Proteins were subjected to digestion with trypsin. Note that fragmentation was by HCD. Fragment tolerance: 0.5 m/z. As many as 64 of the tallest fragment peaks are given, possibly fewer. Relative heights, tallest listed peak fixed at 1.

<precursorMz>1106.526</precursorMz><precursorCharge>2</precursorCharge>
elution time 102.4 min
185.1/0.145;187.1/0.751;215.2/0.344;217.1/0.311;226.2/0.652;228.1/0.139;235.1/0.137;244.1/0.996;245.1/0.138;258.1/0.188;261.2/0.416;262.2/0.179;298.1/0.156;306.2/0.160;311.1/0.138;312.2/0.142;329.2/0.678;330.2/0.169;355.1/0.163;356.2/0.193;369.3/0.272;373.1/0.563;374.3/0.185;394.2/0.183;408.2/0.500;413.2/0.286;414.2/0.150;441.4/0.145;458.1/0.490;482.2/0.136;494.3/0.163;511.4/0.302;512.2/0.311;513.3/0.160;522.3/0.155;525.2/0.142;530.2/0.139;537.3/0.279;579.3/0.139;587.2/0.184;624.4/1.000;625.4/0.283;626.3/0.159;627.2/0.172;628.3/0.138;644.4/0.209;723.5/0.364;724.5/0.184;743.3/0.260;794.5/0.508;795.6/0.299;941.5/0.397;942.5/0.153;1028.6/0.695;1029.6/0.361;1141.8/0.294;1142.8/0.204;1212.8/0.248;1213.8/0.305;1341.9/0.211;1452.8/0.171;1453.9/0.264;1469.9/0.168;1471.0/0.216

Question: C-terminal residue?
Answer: Lysine (K)

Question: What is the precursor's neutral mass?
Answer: 2211.037 Da [(m/z − 1.00728) × 2].

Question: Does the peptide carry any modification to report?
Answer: No modification to report.

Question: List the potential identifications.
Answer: DVNEEGVQEALSFAVSEFNK
Match confidence: confident

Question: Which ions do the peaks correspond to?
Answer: a2 at 187.1 | b2 at 215.2 | y2 at 261.2 | b3-H2O at 311.1 | b3-NH3 at 312.2 | b3 at 329.2 | y3 at 408.2 | b4-NH3 at 441.4 | b4 at 458.1 | y4 at 537.3 | b5 at 587.2 | y5 at 624.4 | y5 isotope at 625.4 | b6-NH3 at 627.2 | b6 at 644.4 | y6 at 723.5 | y6 isotope at 724.5 | b7 at 743.3 | y7 at 794.5 | y7 isotope at 795.6 | y8 at 941.5 | y8 isotope at 942.5 | y9 at 1028.6 | y9 isotope at 1029.6 | y10 at 1141.8 | y10 isotope at 1142.8 | y11 at 1212.8 | y12 at 1341.9 | y13-NH3 at 1452.8 | y13 at 1469.9

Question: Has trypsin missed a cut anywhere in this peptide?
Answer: Zero missed sites.

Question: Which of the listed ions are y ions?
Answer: y2, y3, y4, y5, y6, y7, y8, y9, y10, y11, y12 and y13.

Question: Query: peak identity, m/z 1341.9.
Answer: The peak at m/z 1341.9 is the ion y12, which here means the last 12 residues (EALSFAVSEFNK), charge 1+.

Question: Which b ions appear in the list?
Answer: b2, b3, b4, b5, b6 and b7.